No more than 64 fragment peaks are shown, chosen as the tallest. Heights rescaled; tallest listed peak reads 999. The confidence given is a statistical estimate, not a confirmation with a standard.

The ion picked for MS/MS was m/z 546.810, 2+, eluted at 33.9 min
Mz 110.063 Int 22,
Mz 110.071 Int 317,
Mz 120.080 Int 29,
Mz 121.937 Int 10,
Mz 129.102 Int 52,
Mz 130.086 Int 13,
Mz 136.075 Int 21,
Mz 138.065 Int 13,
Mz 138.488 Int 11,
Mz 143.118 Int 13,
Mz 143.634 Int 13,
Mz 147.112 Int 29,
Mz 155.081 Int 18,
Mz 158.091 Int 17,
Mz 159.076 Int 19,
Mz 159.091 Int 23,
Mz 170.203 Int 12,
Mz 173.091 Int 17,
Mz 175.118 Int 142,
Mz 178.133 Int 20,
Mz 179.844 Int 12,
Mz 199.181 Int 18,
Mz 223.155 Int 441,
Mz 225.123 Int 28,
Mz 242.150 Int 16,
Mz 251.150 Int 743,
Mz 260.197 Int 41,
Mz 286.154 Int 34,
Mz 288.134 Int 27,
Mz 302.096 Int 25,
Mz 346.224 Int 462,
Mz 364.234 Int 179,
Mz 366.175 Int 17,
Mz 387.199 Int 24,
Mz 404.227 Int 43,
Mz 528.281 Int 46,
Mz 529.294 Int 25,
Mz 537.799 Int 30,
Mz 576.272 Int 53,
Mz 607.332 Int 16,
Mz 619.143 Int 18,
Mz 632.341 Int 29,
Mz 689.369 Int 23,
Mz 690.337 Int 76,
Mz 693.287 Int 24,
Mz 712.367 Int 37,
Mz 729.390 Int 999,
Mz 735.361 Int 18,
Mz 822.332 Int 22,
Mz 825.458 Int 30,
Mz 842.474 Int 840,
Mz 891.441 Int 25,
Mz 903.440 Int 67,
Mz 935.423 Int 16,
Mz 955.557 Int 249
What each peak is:
175.12,y1
404.23,y3
632.34,y5
729.39,y6
842.47,y7
955.56,y8
251.15,b2
364.23,b3
158.09,y1-NH3
286.15,y2-NH3
387.20,y3-NH3
712.37,y6-NH3
346.22,b3-H2O
223.16,a2
110.07,Imm-H
Plausible peptides:
* HLLPVETQR (confidence 99%)
PTMs: none; Molecular formula: C48H81N15O14; From protein: Cytoplasmic dynein 1 heavy chain 1 (DYNC1H1, Q14204); Position in protein: 1559-1567; Organism: Homo sapiens

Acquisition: This one is from Homo sapiens. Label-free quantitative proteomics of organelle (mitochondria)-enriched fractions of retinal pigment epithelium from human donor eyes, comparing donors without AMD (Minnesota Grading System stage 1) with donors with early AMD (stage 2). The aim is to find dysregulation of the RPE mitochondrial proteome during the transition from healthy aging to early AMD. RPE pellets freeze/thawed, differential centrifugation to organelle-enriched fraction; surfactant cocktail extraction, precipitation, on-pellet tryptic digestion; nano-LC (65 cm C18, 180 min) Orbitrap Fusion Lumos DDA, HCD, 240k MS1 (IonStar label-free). Sample details: material: retinal pigment epithelium, organelle-enriched fraction; clinical group: early AMD (Minnesota Grading System stage 2). Proteolytic enzyme: trypsin. These spectra were measured on Orbitrap Fusion Lumos.